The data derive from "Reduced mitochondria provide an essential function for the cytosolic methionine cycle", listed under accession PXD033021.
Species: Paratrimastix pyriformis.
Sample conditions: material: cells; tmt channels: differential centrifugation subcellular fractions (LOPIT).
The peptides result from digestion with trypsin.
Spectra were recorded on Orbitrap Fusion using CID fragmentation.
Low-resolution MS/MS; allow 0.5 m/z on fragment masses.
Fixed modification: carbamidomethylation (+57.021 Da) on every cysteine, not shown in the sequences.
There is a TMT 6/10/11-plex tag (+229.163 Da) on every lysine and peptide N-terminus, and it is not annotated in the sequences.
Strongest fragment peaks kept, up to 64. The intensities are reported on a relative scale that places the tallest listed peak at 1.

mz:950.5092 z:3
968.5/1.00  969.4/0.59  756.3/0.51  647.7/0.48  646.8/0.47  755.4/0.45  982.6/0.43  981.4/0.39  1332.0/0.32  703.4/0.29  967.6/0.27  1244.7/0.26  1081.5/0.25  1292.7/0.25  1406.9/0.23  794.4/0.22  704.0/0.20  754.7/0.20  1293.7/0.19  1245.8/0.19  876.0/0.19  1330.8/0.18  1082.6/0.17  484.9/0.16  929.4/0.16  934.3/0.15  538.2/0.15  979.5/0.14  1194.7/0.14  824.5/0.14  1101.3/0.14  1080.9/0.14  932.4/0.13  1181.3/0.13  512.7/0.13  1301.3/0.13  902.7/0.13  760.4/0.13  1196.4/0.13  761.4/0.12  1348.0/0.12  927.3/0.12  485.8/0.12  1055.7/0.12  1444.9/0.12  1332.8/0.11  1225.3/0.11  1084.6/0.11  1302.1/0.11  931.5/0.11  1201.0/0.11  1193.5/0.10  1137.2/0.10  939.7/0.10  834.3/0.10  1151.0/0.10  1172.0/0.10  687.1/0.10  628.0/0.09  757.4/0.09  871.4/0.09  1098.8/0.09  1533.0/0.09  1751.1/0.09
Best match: QSFYPEPDVLISYLPLAHVFQ(deam)R - 40%
Observed mass: 2848.506 Da
Ion assignments:
968.5/1.00[y8]  969.4/0.59[y8 isotope]  756.3/0.51[unknown]  647.7/0.48[unknown]  646.8/0.47[b9^2]  755.4/0.45[b4]  982.6/0.43[unknown]  981.4/0.39[b6]  1332.0/0.32[y11]  703.4/0.29[unknown]  967.6/0.27[unknown]  1244.7/0.26[y10]  1081.5/0.25[y9]  1292.7/0.25[b9]  1406.9/0.23[unknown]  794.4/0.22[b12-H2O^2]  704.0/0.20[unknown]  754.7/0.20[unknown]  1293.7/0.19[b9 isotope]  1245.8/0.19[y10 isotope]  876.0/0.19[b13-H2O^2]  1330.8/0.18[unknown]  1082.6/0.17[y9 isotope]  484.9/0.16[y8^2]  929.4/0.16[unknown]  934.3/0.15[unknown]  538.2/0.15[unknown]  979.5/0.14[unknown]  1194.7/0.14[unknown]  824.5/0.14[unknown]  1101.3/0.14[unknown]  1080.9/0.14[unknown]  932.4/0.13[unknown]  1181.3/0.13[unknown]  512.7/0.13[unknown]  1301.3/0.13[unknown]  902.7/0.13[unknown]  760.4/0.13[b11^2]  1196.4/0.13[unknown]  761.4/0.12[unknown]  1348.0/0.12[unknown]  927.3/0.12[unknown]  485.8/0.12[unknown]  1055.7/0.12[unknown]  1444.9/0.12[y12]  1332.8/0.11[y11 isotope]  1225.3/0.11[unknown]  1084.6/0.11[unknown]  1302.1/0.11[unknown]  931.5/0.11[unknown]  1201.0/0.11[unknown]  1193.5/0.10[b8]  1137.2/0.10[unknown]  939.7/0.10[unknown]  834.3/0.10[b5-H2O]  1151.0/0.10[b18^2]  1172.0/0.10[unknown]  687.1/0.10[unknown]  628.0/0.09[unknown]  757.4/0.09[unknown]  871.4/0.09[y7]  1098.8/0.09[unknown]  1533.0/0.09[unknown]  1751.1/0.09[unknown]